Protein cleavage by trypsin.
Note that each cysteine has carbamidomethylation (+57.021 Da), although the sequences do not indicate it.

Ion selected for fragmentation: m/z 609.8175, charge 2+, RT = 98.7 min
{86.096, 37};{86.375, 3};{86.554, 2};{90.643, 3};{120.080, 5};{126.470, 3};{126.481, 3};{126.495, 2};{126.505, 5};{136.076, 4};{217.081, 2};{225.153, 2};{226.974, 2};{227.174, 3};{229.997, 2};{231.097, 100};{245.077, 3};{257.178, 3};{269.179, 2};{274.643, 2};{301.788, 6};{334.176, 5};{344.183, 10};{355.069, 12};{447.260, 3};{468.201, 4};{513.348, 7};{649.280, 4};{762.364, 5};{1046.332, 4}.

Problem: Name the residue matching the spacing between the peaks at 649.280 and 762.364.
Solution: Taking the difference yields 113.084, in agreement with leucine or isoleucine (L/I), residue mass 113.084.

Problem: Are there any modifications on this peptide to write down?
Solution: Nope.

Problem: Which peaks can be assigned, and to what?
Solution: 231.10: y2 +PD, 344.18: y3 +L, 245.08: b2 +ED, 649.28: b6, 762.36: b7 +L, 468.20: b5-H2O, 217.08: a2, 227.17: int. LI, 334.18: int. IGY, 447.26: int. IGYL, 86.10: Imm-L/I, 136.08: Imm-Y

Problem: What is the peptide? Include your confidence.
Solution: EDAIGYLILPD (98%)